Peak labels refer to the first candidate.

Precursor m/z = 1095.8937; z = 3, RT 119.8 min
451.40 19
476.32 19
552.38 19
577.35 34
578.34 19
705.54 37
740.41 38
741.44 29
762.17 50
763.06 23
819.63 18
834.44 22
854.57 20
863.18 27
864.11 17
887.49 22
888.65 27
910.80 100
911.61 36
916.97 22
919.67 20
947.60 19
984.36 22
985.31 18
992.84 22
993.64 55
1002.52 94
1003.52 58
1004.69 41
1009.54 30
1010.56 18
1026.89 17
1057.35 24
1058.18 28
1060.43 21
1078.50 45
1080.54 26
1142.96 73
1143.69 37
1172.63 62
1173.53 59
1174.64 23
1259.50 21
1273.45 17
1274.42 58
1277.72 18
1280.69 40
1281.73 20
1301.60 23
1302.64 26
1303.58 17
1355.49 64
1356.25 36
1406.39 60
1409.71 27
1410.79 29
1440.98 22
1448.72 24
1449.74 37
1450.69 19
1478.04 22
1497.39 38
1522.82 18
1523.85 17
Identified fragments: 476.32: y4 | 577.35: y5 | 740.41: y6 | 887.49: y7 | 1002.52: y8 | 1172.63: y10 | 1301.60: y11 | 1448.72: y12 | 1060.43: y18(2+) | 1440.98: y26(2+) | 1009.54: b7 | 1080.54: b8 | 1280.69: b10 | 1409.71: b11 | 1522.82: b12 | 819.63: b13(2+) | 863.18: b14(2+) | 919.67: b15(2+) | 1142.96: b19(2+) | 1355.49: b22(2+) | 910.80: b15-18(2+) | 1010.56: b7 isotope | 1281.73: b10 isotope | 1410.79: b11 isotope | 1523.85: b12 isotope
Best candidate: (tmtpro)-TLSSSTQASLEIDSLFEGIDFYTSITR (prob. 99%)
Mods: a TMTpro tag on the N-terminus
Monoisotopic mass: 3284.6625 Da
Explained intensity: 43%
Measured neutral mass: 3284.659 Da

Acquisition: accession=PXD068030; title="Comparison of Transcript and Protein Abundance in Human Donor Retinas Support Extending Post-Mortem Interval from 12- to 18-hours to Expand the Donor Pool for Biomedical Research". Taxonomy: Homo sapiens. Sample details: material: retina (macular punch inferior to fovea); mixed in multiplex: post-mortem interval 12 h and 18 h, 7 donors; fraction: high pH fraction 31% acetonitrile. The enzyme used for digestion was trypsin. Data were collected with CID fragmentation on Orbitrap Eclipse. The fragment scans are low resolution (about ±0.5 m/z).